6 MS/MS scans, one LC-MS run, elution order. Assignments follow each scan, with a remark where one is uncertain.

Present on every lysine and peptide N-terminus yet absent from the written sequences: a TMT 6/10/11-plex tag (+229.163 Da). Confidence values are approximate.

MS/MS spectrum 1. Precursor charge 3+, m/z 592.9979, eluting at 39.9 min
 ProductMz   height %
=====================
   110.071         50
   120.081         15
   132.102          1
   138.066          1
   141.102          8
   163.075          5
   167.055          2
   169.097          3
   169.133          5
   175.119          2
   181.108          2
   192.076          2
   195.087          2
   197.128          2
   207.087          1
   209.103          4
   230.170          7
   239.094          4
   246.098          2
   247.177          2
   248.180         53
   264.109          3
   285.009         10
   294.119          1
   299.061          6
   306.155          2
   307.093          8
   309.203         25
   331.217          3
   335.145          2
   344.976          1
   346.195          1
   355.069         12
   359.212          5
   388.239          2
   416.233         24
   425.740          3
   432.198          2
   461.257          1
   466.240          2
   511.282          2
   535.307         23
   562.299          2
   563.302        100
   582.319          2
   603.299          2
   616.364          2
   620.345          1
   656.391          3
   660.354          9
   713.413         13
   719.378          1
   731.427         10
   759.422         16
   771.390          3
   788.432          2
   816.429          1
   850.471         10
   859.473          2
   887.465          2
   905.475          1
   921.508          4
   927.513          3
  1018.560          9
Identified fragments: 175.119 -> y_1, 359.212 -> b_1, 416.233 -> b_2, 563.302 -> b_3, 660.354 -> b_4, 759.422 -> b_5, 927.513 -> b_7, 331.217 -> a_1, 388.239 -> a_2, 535.307 -> a_3, 731.427 -> a_5, 141.102 -> int(PA-CO), 169.097 -> int(PA), 169.133 -> int(PV-CO), 181.108 -> int(AH-CO), 195.087 -> int(HG), 197.128 -> int(PV), 209.103 -> int(AH), 306.155 -> int(PAH), 110.071 -> Imm-H, 120.081 -> Imm-F, 230.170 -> intact tag
Peptide candidates:
1. EGFPVPAHGSHALAR as its M+2 isotope: 80%

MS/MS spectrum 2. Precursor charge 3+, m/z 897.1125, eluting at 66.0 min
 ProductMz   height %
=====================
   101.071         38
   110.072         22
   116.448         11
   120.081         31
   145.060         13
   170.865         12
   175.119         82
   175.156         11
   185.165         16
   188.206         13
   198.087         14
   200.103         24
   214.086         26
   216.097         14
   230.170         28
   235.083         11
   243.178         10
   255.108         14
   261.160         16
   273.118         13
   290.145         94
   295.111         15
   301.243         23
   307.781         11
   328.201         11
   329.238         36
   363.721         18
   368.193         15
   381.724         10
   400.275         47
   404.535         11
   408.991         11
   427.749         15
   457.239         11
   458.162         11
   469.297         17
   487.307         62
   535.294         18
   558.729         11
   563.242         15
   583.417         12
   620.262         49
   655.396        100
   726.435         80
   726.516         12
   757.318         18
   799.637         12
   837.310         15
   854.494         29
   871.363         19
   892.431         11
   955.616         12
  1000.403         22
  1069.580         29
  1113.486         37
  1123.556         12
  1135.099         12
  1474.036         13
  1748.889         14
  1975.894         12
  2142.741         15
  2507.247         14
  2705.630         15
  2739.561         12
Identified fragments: 175.119 -> y_1, 290.145 -> y_2, 563.242 -> y_5, 620.262 -> y_6, 757.318 -> y_7, 871.363 -> y_8, 1000.403 -> y_9, 1113.486 -> y_10, 329.238 -> b_1, 400.275 -> b_2, 487.307 -> b_3, 655.396 -> b_5, 726.435 -> b_6, 854.494 -> b_7, 1069.580 -> b_10, 273.118 -> y_2-NH3, 469.297 -> b_3-H2O, 301.243 -> a_1, 145.060 -> int(SG), 198.087 -> int(QS-H2O), 200.103 -> int(AQ), 216.097 -> int(QS), 261.160 -> int(IF), 295.111 -> int(FM[+15.9949]), 368.193 -> int(PAAQ), 101.071 -> Imm-Q, 110.072 -> Imm-H, 120.081 -> Imm-F, 230.170 -> intact tag
Peptide candidates:
1. VASPAAQSGAIFM[+15.9949]VIENHGASDDR as its M+1 isotope: 99%
Modified residues: oxidation on M13
Bonds covered: 15 of 23

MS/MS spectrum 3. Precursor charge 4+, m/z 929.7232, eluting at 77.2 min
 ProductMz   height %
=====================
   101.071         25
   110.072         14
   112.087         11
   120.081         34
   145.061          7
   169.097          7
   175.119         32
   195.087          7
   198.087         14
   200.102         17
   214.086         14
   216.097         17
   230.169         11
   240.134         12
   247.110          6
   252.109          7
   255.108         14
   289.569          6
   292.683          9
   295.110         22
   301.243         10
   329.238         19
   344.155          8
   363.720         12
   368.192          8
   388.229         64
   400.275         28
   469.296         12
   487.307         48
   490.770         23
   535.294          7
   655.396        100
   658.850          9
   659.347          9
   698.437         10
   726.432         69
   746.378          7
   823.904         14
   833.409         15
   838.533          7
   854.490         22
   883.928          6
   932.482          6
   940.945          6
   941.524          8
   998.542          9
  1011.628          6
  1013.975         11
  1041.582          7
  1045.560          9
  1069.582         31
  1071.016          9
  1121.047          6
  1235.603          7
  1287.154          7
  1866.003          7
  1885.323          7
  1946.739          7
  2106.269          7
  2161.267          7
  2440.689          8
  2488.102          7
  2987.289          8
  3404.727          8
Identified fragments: 175.119 -> y_1, 388.229 -> y_4, 746.378 -> y_8, 833.409 -> y_9, 932.482 -> y_10, 1045.560 -> y_11, 658.850 -> y_13++, 823.904 -> y_17++, 1013.975 -> y_20++, 329.238 -> b_1, 400.275 -> b_2, 487.307 -> b_3, 655.396 -> b_5, 726.432 -> b_6, 854.490 -> b_7, 941.524 -> b_8, 998.542 -> b_9, 1069.582 -> b_10, 883.928 -> y_18-NH3++, 940.945 -> y_19-NH3++, 469.296 -> b_3-H2O, 301.243 -> a_1, 698.437 -> a_6, 1041.582 -> a_10, 145.061 -> int(SG), 169.097 -> int(PA), 195.087 -> int(HG), 198.087 -> int(QS-H2O), 200.102 -> int(AQ), 216.097 -> int(QS), 240.134 -> int(PAA), 247.110 -> int(M[+15.9949]V), 252.109 -> int(NH), 295.110 -> int(FM[+15.9949]), 344.155 -> int(AQSG), 368.192 -> int(PAAQ), 101.071 -> Imm-Q, 110.072 -> Imm-H, 112.087 -> Imm-R-NH3, 120.081 -> Imm-F, 230.169 -> intact tag, 659.347 -> y_13++ 13C
Peptide candidates:
1. VASPAAQSGAIFM[+15.9949]VIENHGASDDRLVSAATDAAAR as its M+1 isotope: 98%
Modified residues: oxidation on M13
Bonds covered: 18 of 34

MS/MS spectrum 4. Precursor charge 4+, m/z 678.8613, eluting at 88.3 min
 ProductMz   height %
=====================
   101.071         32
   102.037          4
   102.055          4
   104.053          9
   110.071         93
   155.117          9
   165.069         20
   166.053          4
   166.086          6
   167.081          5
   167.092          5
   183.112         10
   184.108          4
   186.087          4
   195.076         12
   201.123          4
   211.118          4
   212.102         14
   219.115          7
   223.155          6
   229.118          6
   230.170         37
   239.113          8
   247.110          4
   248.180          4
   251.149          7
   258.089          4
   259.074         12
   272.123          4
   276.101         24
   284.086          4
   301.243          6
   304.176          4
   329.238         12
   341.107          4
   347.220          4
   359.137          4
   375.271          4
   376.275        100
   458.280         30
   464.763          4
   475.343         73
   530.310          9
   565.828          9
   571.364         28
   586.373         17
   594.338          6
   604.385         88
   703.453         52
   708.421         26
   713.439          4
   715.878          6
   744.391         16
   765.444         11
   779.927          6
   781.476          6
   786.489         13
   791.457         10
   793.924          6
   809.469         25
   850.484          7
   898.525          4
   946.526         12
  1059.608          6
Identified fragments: 376.275 -> y_1, 475.343 -> y_2, 604.385 -> y_3, 703.453 -> y_4, 850.484 -> y_5, 329.238 -> b_1, 458.280 -> b_2, 571.364 -> b_3, 708.421 -> b_4, 809.469 -> b_5, 946.526 -> b_6, 1059.608 -> b_7, 530.310 -> b_7++, 565.828 -> b_8++, 594.338 -> b_9++, 715.878 -> b_11++, 744.391 -> b_12++, 586.373 -> y_3-H2O, 786.489 -> y_5-CH4SO, 791.457 -> b_5-H2O, 464.763 -> b_6-H2O++, 301.243 -> a_1, 781.476 -> a_5, 186.087 -> int(GQ), 201.123 -> int(VE-CO), 211.118 -> int(HT-CO), 219.115 -> int(M[+15.9949]V-CO), 223.155 -> int(LH-CO), 229.118 -> int(VE), 239.113 -> int(HT), 247.110 -> int(M[+15.9949]V), 251.149 -> int(LH), 101.071 -> Imm-Q, 102.055 -> Imm-E, 104.053 -> Imm-M, 110.071 -> Imm-H, 230.170 -> intact tag
Peptide candidates:
1. VELHTHLAGQDGIMQ[+0.9840]M[+15.9949]VEVK as its M+2 isotope: 55%
2. VELHTHLAGQDGIMQM[+15.9949]VEVK as its M+3 isotope: 25%
3. VELHTHLAGQDGIM[+15.9949]QMVEVK as its M+3 isotope: 10%

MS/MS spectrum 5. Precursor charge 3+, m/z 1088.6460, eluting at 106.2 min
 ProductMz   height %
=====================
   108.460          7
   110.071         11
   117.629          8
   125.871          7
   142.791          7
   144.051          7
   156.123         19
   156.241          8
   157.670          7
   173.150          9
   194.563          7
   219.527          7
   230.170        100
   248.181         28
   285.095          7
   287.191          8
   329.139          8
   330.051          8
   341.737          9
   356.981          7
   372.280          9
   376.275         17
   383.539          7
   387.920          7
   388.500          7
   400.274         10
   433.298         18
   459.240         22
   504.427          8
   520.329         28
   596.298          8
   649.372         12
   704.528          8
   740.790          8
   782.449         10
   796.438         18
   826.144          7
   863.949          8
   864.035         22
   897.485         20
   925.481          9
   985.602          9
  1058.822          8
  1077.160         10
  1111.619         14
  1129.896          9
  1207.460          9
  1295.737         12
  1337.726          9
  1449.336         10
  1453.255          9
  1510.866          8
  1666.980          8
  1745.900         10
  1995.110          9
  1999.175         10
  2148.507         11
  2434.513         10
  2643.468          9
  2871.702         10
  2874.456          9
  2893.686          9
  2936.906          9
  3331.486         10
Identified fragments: 376.275 -> y_1, 433.298 -> y_2, 520.329 -> y_3, 649.372 -> y_4, 796.438 -> y_5, 897.485 -> y_6, 1111.619 -> y_8, 1295.737 -> y_10, 287.191 -> b_1, 400.274 -> b_2, 864.035 -> b_10++, 1077.160 -> b_14++, 372.280 -> a_2, 230.170 -> intact tag
Peptide candidates:
1. GLTKPLKEGDEIALTLTFESGK: 99%
Modified residues: only the fixed ones
Bonds covered: 11 of 21
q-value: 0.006
Peptide ends: one end was not made by the enzyme

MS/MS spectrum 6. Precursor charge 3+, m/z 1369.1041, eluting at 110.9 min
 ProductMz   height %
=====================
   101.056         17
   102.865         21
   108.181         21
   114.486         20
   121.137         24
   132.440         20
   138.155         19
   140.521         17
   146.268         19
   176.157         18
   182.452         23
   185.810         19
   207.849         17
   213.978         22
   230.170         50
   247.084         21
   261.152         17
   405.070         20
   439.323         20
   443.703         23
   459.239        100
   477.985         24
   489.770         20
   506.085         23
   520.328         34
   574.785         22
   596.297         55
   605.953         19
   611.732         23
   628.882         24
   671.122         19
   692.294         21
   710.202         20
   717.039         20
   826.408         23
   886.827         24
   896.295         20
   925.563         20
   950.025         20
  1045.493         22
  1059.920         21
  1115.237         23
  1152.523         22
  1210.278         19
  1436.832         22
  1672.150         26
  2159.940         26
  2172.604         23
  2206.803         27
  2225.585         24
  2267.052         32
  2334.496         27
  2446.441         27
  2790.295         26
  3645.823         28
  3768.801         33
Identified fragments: 520.328 -> y_3, 459.239 -> b_3, 596.297 -> b_4, 826.408 -> b_6, 230.170 -> intact tag
Peptide candidates:
1. GGDHVMLMGLTKPLKEGDEIALTLTFESGK as its M+1 isotope: 60%

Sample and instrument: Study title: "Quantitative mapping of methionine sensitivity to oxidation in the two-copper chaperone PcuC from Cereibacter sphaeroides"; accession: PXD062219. The sample was obtained from Cereibacter sphaeroides. The study asks whether copper-coordinating methionines of the periplasmic copper chaperone PcuC differ in oxidation sensitivity from non-coordinating ones, and whether copper binding changes this. Purified apo or copper-loaded PcuC was oxidised with 18O-labelled hydrogen peroxide over time or labelled with a methionine-specific oxaziridine probe at increasing doses. Per-residue oxidation was quantified by TMT-multiplexed LC-MS/MS in triplicate. Recorded for this sample: material: purified recombinant protein (PcuC). The digest was prepared with trypsin. Spectra from Q Exactive.